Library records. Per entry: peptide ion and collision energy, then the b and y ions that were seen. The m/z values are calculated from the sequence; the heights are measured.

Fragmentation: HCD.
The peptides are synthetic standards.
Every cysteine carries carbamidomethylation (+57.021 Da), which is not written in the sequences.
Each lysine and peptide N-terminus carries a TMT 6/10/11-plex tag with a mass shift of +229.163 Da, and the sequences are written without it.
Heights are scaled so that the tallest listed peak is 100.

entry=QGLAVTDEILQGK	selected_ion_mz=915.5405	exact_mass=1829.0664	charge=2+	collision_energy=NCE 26
1) pic 358.229 / 69 <b1>
2) pic 376.276 / 65 <y1>
3) pic 415.250 / 20 <b2>
4) pic 433.297 / 86 <y2>
5) pic 528.334 / 66 <b3>
6) pic 561.356 / 58 <y3>
7) pic 599.371 / 68 <b4>
8) pic 674.440 / 49 <y4>
9) pic 698.440 / 85 <b5>
10) pic 787.524 / 31 <y5>
11) pic 799.488 / 24 <b6>
12) pic 916.567 / 100 <y6>
13) pic 1031.593 / 28 <y7>
14) pic 1043.557 / 32 <b8>
15) pic 1132.641 / 82 <y8>
16) pic 1156.641 / 46 <b9>
17) pic 1231.710 / 36 <y9>
18) pic 1269.725 / 39 <b10>
19) pic 1302.747 / 54 <y10>
20) pic 1397.784 / 39 <b11>
21) pic 1415.831 / 8 <y11>
22) pic 1454.805 / 15 <b12>
23) pic 1472.852 / 51 <y12>

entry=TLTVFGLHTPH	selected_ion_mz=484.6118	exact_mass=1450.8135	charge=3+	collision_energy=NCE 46
1) pic 156.077 / 98 <y1>
2) pic 246.122 / 12 <y4++>
3) pic 253.130 / 51 <y2>
4) pic 302.664 / 2 <y5++>
5) pic 331.218 / 73 <b1>
6) pic 354.177 / 6 <y3>
7) pic 444.302 / 84 <b2>
8) pic 491.236 / 2 <y4>
9) pic 545.350 / 100 <b3>
10) pic 644.418 / 23 <b4>
11) pic 791.486 / 6 <b5>
12) pic 848.508 / 9 <b6>
13) pic 961.592 / 1 <b7>

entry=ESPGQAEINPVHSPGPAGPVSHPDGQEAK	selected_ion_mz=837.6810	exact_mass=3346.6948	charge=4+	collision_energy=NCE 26
1) pic 487.261 / 4 <y7++>
2) pic 555.791 / 1 <y8++>
3) pic 666.339 / 4 <y18+++>
4) pic 731.713 / 4 <y20+++>
5) pic 744.886 / 5 <b12++>
6) pic 761.435 / 1 <y5>
7) pic 769.727 / 1 <y21+++>
8) pic 788.402 / 12 <b13++>
9) pic 792.403 / 4 <b22+++>
10) pic 807.422 / 2 <y22+++>
11) pic 838.434 / 100 <y15++>
12) pic 863.096 / 2 <b24+++>
13) pic 886.960 / 15 <y16++>
14) pic 928.457 / 2 <b7>
15) pic 930.476 / 5 <y17++>
16) pic 973.515 / 5 <y7>
17) pic 999.006 / 3 <y18++>
18) pic 1097.066 / 1 <y20++>
19) pic 1155.584 / 2 <b9>
20) pic 1351.706 / 1 <b11>

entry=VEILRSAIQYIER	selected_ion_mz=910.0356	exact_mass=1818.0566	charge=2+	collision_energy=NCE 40
1) pic 175.119 / 100 <y1>
2) pic 304.162 / 9 <y2>
3) pic 329.239 / 29 <b1>
4) pic 417.246 / 6 <y3>
5) pic 458.281 / 49 <b2>
6) pic 499.813 / 4 <b7++>
7) pic 556.355 / 4 <b8++>
8) pic 571.365 / 29 <b3>
9) pic 580.309 / 6 <y4>
10) pic 620.385 / 45 <b9++>
11) pic 624.857 / 4 <y10++>
12) pic 681.399 / 19 <y11++>
13) pic 684.449 / 17 <b4>
14) pic 701.916 / 28 <b10++>
15) pic 708.367 / 7 <y5>
16) pic 758.458 / 16 <b11++>
17) pic 821.452 / 6 <y6>
18) pic 822.980 / 16 <b12++>
19) pic 979.521 / 26 <y8>
20) pic 998.620 / 6 <b7>
21) pic 1111.704 / 6 <b8>
22) pic 1239.762 / 10 <b9>
23) pic 1402.826 / 6 <b10>
24) pic 1644.952 / 19 <b12>

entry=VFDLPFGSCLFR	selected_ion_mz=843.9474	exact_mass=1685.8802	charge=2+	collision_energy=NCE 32
1) pic 175.119 / 14 <y1>
2) pic 322.187 / 2 <y2>
3) pic 329.239 / 36 <b1>
4) pic 435.271 / 2 <y3>
5) pic 476.307 / 10 <b2>
6) pic 492.242 / 1 <y8++>
7) pic 591.334 / 100 <b3>
8) pic 595.302 / 2 <y4>
9) pic 682.334 / 1 <y5>
10) pic 704.418 / 32 <b4>
11) pic 739.356 / 4 <y6>
12) pic 801.471 / 2 <b5>
13) pic 886.424 / 3 <y7>
14) pic 948.539 / 5 <b6>
15) pic 983.477 / 41 <y8>
16) pic 1005.561 / 4 <b7>
17) pic 1092.593 / 4 <b8>
18) pic 1096.561 / 62 <y9>
19) pic 1211.588 / 10 <y10>
20) pic 1252.623 / 4 <b9>
21) pic 1358.656 / 27 <y11>
22) pic 1365.707 / 4 <b10>
23) pic 1512.776 / 5 <b11>

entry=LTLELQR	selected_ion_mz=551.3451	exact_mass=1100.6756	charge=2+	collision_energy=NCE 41
1) pic 175.119 / 68 <y1>
2) pic 303.178 / 8 <y2>
3) pic 343.254 / 25 <b1>
4) pic 416.262 / 30 <y3>
5) pic 444.302 / 34 <b2>
6) pic 545.304 / 6 <y4>
7) pic 557.386 / 39 <b3>
8) pic 686.429 / 100 <b4>
9) pic 759.436 / 25 <y6>
10) pic 799.513 / 19 <b5>